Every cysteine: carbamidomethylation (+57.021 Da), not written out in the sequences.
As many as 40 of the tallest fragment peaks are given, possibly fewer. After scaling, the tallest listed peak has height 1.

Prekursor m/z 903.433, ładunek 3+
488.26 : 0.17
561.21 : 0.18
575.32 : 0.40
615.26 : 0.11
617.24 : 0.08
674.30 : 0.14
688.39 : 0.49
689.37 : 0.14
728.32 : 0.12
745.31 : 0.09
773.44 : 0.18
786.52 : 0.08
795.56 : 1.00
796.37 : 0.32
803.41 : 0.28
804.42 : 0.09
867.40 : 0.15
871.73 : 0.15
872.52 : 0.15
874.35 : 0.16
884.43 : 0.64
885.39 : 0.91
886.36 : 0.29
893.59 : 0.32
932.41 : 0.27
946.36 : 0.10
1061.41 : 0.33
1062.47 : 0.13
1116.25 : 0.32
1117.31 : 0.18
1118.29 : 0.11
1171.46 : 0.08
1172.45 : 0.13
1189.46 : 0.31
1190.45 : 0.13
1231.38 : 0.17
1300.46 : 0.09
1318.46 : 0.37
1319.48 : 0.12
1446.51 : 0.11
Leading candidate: MEVQEQEEDISSLIR(+6.02)SCK(+6.02)FSM(+15.99)K(+6.02), tentative, 45%; other, tentative, 55%
Precursor neutral mass: 2707.277 Da
Fragment assignments:
488.26 : 0.17 <b4>
561.21 : 0.18 <unassigned>
575.32 : 0.40 <unassigned>
615.26 : 0.11 <unassigned>
617.24 : 0.08 <b5>
674.30 : 0.14 <unassigned>
688.39 : 0.49 <unassigned>
689.37 : 0.14 <unassigned>
728.32 : 0.12 <b6-NH3>
745.31 : 0.09 <b6>
773.44 : 0.18 <unassigned>
786.52 : 0.08 <unassigned>
795.56 : 1.00 <y13 2+>
796.37 : 0.32 <unassigned>
803.41 : 0.28 <unassigned>
804.42 : 0.09 <unassigned>
867.40 : 0.15 <unassigned>
871.73 : 0.15 <unassigned>
872.52 : 0.15 <unassigned>
874.35 : 0.16 <b7>
884.43 : 0.64 <unassigned>
885.39 : 0.91 <unassigned>
886.36 : 0.29 <unassigned>
893.59 : 0.32 <unassigned>
932.41 : 0.27 <b16-NH3 2+ or b16-H2O 2+>
946.36 : 0.10 <unassigned>
1061.41 : 0.33 <unassigned>
1062.47 : 0.13 <unassigned>
1116.25 : 0.32 <unassigned>
1117.31 : 0.18 <unassigned>
1118.29 : 0.11 <unassigned>
1171.46 : 0.08 <unassigned>
1172.45 : 0.13 <unassigned>
1189.46 : 0.31 <unassigned>
1190.45 : 0.13 <unassigned>
1231.38 : 0.17 <b10>
1300.46 : 0.09 <b11-H2O>
1318.46 : 0.37 <b11>
1319.48 : 0.12 <b11 M+1>
1446.51 : 0.11 <unassigned>

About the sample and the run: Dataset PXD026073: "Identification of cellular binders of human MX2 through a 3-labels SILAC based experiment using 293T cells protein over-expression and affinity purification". The origin of the sample is Homo sapiens. The sample: strain: 293T; material: cell lysate; extract: streptavidin affinity purification. Proteolysis: trypsin. The experiment used LTQ Orbitrap Velos as its mass spectrometer. Fragments were measured at unit resolution, so match them within 0.5 m/z.